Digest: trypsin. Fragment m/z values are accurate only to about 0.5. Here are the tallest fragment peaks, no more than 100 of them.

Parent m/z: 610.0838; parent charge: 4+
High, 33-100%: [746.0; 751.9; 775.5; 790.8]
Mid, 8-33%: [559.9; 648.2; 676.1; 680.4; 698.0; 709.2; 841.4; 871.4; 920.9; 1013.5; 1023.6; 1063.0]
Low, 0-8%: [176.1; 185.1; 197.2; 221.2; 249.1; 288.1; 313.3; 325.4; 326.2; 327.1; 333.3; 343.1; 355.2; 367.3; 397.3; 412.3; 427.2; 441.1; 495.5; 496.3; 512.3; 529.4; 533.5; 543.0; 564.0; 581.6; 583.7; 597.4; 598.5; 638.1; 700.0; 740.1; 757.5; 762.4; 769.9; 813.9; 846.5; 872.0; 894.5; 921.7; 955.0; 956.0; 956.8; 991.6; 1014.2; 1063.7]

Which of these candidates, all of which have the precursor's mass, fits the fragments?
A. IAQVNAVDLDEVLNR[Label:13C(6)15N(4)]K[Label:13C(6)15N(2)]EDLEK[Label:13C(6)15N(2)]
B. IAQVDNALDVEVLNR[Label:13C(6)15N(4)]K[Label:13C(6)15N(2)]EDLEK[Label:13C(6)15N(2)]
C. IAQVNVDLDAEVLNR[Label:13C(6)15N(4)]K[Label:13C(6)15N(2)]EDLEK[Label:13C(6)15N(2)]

Option A. Matching b and y ions: 22 for A, 15 for B and 16 for C.

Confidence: 99%
Explained peaks: 185.1 -> b2 | 313.3 -> b3 | 512.3 -> y4 | 529.4 -> y8++ | 597.4 -> b6 | 676.1 -> y17+++ | 700.0 -> y11++ | 709.2 -> y18+++ | 746.0 -> y19-H2O+++ | 751.9 -> y19+++ | 757.5 -> y12++ | 775.5 -> y20+++ | 813.9 -> y13++ | 871.4 -> y14++ | 920.9 -> y15++ | 956.8 -> y16++ | 1013.5 -> y17++ | 1063.0 -> y18++